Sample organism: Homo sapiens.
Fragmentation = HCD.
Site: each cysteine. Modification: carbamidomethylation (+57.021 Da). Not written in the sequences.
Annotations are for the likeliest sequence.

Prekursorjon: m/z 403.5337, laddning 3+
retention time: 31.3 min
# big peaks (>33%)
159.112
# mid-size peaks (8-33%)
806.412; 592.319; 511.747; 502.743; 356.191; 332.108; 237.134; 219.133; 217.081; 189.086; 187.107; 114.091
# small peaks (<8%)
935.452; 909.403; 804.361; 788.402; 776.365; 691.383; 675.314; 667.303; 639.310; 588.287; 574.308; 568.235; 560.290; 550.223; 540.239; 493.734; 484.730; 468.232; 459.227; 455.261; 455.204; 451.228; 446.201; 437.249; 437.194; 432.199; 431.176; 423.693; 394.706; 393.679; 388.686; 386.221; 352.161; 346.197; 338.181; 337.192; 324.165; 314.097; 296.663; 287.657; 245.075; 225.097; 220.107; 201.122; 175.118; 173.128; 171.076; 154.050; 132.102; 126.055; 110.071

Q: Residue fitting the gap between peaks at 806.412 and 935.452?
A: With a residue mass of 129.043, glutamate (E) matches the gap of 129.040.

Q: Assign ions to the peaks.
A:
y1 +L: 132.102
y2 +S: 219.133
y3 +H: 356.191
y4 +V: 455.261
y5 +H: 592.319
y5++: 296.663
y6 +V: 691.383
y6++: 346.197
y7 +D: 806.412
y8 +E: 935.452
y8++: 468.232
y9++ +S: 511.747
b2 +SV: 187.107
y1-H2O: 114.091
y2-H2O: 201.122
y3-H2O: 338.181
y4-H2O: 437.249
y5-H2O: 574.308
y5-H2O++: 287.657
y6-H2O++: 337.192
y7-H2O: 788.402
y7-H2O++: 394.706
y8-H2O++: 459.227
y9-H2O++: 502.743
a2: 159.112
int. SE-CO: 189.086
int. SE: 217.081
int. HS: 225.097
int. VH: 237.134
int. ED: 245.075
int. SED-H2O: 314.097
int. VHS: 324.165
int. SED: 332.108
int. DVH: 352.161
int. VSED: 431.176
int. DVHV: 451.228
imm H: 110.071

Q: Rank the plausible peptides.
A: SVSEDVHVHSL, 0.99